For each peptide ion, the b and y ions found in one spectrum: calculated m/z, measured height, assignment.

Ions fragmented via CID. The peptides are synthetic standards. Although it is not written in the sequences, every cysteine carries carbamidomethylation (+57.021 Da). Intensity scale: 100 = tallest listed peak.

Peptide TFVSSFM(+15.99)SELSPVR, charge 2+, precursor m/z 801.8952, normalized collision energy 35
249.123 14% = b(2) | 274.187 1% = y(2) | 348.192 13% = b(3) | 371.240 59% = y(3)
435.224 5% = b(4) | 458.272 100% = y(4) | 467.737 1% = y(8)++ | 522.256 2% = b(5)
541.271 3% = y(9)++ | 571.356 28% = y(5) | 584.787 3% = y(10)++ | 628.303 7% = y(11)++
669.324 14% = b(6) | 677.837 69% = y(12)++ | 700.399 12% = y(6) | 751.371 5% = y(13)++
787.431 36% = y(7) | 816.360 4% = b(7) | 903.392 3% = b(8) | 934.466 30% = y(8)
1032.434 11% = b(9) | 1081.535 35% = y(9) | 1145.518 41% = b(10) | 1168.567 33% = y(10)
1232.550 29% = b(11) | 1255.599 70% = y(11) | 1354.667 15% = y(12) | 1428.672 7% = b(13)

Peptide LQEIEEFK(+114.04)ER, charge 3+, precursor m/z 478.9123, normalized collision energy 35
175.119 5% = y(1) | 242.150 31% = b(2) | 273.653 5% = y(3)++ | 304.162 27% = y(2)
347.188 28% = y(4)++ | 371.193 11% = b(3) | 411.709 9% = y(5)++ | 484.277 5% = b(4)
532.772 18% = y(7)++ | 546.299 33% = y(3) | 566.288 3% = b(8)++ | 597.293 100% = y(8)++
613.319 9% = b(5) | 630.809 3% = b(9)++ | 661.323 27% = y(9)++ | 693.368 19% = y(4)
742.362 14% = b(6) | 822.410 9% = y(5) | 889.430 2% = b(7) | 951.453 6% = y(6)

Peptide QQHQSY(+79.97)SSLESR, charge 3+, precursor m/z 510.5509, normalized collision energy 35
175.119 2% = y(1) | 252.642 5% = y(4)++ | 262.151 17% = y(2) | 296.158 6% = y(5)++
305.141 1% = b(5)++ | 339.674 2% = y(6)++ | 391.194 35% = y(3) | 394.183 2% = b(3)
426.655 9% = b(6)++ | 461.189 12% = y(7)++ | 470.171 8% = b(7)++ | 504.278 100% = y(4)
568.735 3% = y(9)++ | 570.229 4% = b(9)++ | 591.310 14% = y(5) | 609.274 1% = b(5)
634.751 6% = b(10)++ | 637.264 4% = y(10)++ | 678.342 21% = y(6) | 701.293 1% = y(11)++
921.371 3% = y(7) | 1008.403 2% = y(8)

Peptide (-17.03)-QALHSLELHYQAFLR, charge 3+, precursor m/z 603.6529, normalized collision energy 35
175.119 1% = y(1) | 288.203 2% = y(2) | 399.219 3% = y(6)++ | 433.219 22% = b(4)
435.271 8% = y(3) | 467.748 34% = y(7)++ | 506.309 63% = y(4) | 520.251 12% = b(5)
524.290 79% = y(8)++ | 588.296 21% = b(10)++ | 633.336 5% = b(6) | 634.367 39% = y(5)
645.354 20% = y(10)++ | 652.325 13% = b(11)++ | 687.844 11% = b(12)++ | 688.870 100% = y(11)++
757.399 12% = y(12)++ | 761.378 8% = b(13)++ | 762.378 48% = b(7) | 797.430 71% = y(6)
817.920 2% = b(14)++ | 875.462 27% = b(8) | 934.489 6% = y(7) | 1012.521 5% = b(9)
1047.573 2% = y(8) | 1176.616 1% = y(9)

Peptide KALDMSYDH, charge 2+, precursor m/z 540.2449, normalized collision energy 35
156.077 14% = y(1) | 200.139 6% = b(2) | 271.104 15% = y(2) | 313.223 8% = b(3)
405.197 1% = b(7)++ | 428.250 42% = b(4) | 434.167 10% = y(3) | 440.679 3% = y(7)++
462.710 3% = b(8)++ | 476.197 8% = y(8)++ | 521.199 35% = y(4) | 559.291 10% = b(5)
646.323 8% = b(6) | 652.240 70% = y(5) | 767.266 45% = y(6) | 809.386 13% = b(7)
880.351 70% = y(7) | 924.413 89% = b(8) | 951.388 100% = y(8)

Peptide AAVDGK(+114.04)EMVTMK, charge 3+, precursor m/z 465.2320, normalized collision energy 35
143.081 3% = b(2) | 242.150 2% = b(3) | 305.159 2% = y(5)++ | 328.672 1% = b(6)++
357.177 2% = b(4) | 379.201 7% = y(3) | 393.193 3% = b(7)++ | 458.713 1% = b(8)++
478.269 6% = y(4) | 508.247 2% = b(9)++ | 519.260 7% = y(8)++ | 576.773 14% = y(9)++
609.310 6% = y(5) | 626.307 100% = y(10)++ | 656.336 1% = b(6) | 661.826 6% = y(11)++
738.352 3% = y(6) | 785.379 1% = b(7)

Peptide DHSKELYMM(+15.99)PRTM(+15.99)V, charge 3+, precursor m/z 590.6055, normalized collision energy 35
253.093 31% = b(2) | 265.122 4% = y(2) | 310.165 6% = y(5)++ | 340.125 6% = b(3)
355.677 4% = b(6)++ | 366.169 4% = y(3) | 383.683 6% = y(6)++ | 437.209 12% = b(7)++
449.203 14% = y(7)++ | 468.220 6% = b(4) | 502.729 14% = b(8)++ | 522.270 6% = y(4)
530.735 31% = y(8)++ | 576.247 20% = b(9)++ | 597.263 2% = b(5) | 619.323 98% = y(5)
651.798 2% = y(10)++ | 702.824 12% = b(11)++ | 710.347 10% = b(6) | 715.846 10% = y(11)++
753.347 8% = b(12)++ | 759.362 100% = y(12)++ | 766.359 35% = y(6) | 826.865 41% = b(13)++
827.891 8% = y(13)++ | 873.410 12% = b(7) | 897.399 20% = y(7) | 1004.451 4% = b(8)
1060.462 4% = y(8)

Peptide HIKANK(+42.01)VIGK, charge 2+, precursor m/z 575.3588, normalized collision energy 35
204.134 6% = y(2) | 251.150 33% = b(2) | 317.218 11% = y(3) | 379.245 2% = b(3)
386.240 1% = y(7)++ | 416.287 4% = y(4) | 417.253 6% = b(7)++ | 450.282 5% = b(4)
473.795 8% = b(8)++ | 502.306 4% = b(9)++ | 506.829 26% = y(9)++ | 564.325 2% = b(5)
586.392 2% = y(5) | 700.435 7% = y(6) | 734.431 5% = b(6) | 771.472 28% = y(7)
833.499 17% = b(7) | 899.567 100% = y(8) | 946.583 20% = b(8) | 1003.605 7% = b(9)
1012.651 9% = y(9)

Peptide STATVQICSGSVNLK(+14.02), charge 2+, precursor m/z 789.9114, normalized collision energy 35
260.124 1% = b(3) | 274.213 2% = y(2) | 361.172 6% = b(4) | 388.255 12% = y(3)
460.240 16% = b(5) | 487.324 8% = y(4) | 496.266 2% = y(9)++ | 560.295 7% = y(10)++
574.356 15% = y(5) | 588.299 11% = b(6) | 609.829 8% = y(11)++ | 631.377 30% = y(6)
660.353 16% = y(12)++ | 695.872 17% = y(13)++ | 701.383 30% = b(7) | 718.409 32% = y(7)
746.395 5% = y(14)++ | 861.413 13% = b(8) | 878.440 100% = y(8) | 948.445 6% = b(9)
991.524 53% = y(9) | 1005.467 6% = b(10) | 1092.499 3% = b(11) | 1119.583 92% = y(10)
1191.567 7% = b(12) | 1218.651 16% = y(11) | 1305.610 4% = b(13) | 1319.699 2% = y(12)
1390.736 2% = y(13) | 1418.694 8% = b(14)

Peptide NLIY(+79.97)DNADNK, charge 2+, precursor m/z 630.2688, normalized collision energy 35
228.134 15% = b(2) | 261.156 5% = y(2) | 341.218 31% = b(3) | 376.183 5% = y(3)
447.220 2% = y(4) | 516.705 36% = y(8)++ | 561.263 5% = y(5) | 573.247 17% = y(9)++
584.248 11% = b(4) | 676.290 10% = y(6) | 699.275 3% = b(5) | 813.318 2% = b(6)
884.355 5% = b(7) | 919.319 100% = y(7) | 999.382 7% = b(8) | 1032.403 82% = y(8)
1113.425 5% = b(9)